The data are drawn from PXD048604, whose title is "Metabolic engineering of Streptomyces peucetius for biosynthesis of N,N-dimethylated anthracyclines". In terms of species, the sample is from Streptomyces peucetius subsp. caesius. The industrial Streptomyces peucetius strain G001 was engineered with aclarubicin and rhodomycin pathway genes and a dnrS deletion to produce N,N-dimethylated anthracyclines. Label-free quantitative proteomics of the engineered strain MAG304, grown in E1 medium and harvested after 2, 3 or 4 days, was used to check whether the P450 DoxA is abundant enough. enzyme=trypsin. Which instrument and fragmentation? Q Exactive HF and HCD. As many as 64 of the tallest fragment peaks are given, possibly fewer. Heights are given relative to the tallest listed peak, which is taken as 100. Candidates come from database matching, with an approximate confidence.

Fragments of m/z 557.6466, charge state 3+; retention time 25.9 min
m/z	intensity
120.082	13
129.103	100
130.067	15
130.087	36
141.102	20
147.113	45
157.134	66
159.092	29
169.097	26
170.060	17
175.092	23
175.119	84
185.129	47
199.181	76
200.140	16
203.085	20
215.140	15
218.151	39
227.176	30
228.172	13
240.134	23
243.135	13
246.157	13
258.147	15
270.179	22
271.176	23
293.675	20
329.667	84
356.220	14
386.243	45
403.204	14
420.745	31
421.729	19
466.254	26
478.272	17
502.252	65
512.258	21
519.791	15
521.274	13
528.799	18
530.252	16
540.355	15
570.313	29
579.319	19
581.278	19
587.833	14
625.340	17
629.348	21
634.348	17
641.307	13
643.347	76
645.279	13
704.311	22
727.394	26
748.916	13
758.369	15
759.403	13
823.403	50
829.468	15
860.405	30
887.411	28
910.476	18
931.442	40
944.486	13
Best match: RRETDLALTTQPAAK (99%)
Modifications: none; Calculated mass: 1669.9111 Da; Bonds covered: 8 of 14; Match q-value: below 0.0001; Measured neutral mass: 1669.918 Da; Order not shown by the fragments: R1-D5, L6-A7, P12-A13
Matched peaks: y1-H2O 129.103, b5++ 329.667, b11++ 643.347, y1 147.113, y4 386.243, y2 218.151, y1-NH3 130.087, b10-H2O++ 570.313, b13++ 727.394, y3-H2O 271.176, int(PAA) 240.134, b7++ 421.729, b10++ 579.319, b9++ 528.799, b11-H2O++ 634.348, b8++ 478.272, y2-H2O 200.140, b9-H2O++ 519.791, y14-H2O++ 748.916, b5-NH3 641.307
Likely co-fragmented peptide: ALAGVSDPEEK [z=2] - b2 185.129, y4 502.252, y6 704.311, y8 860.405, y9 931.442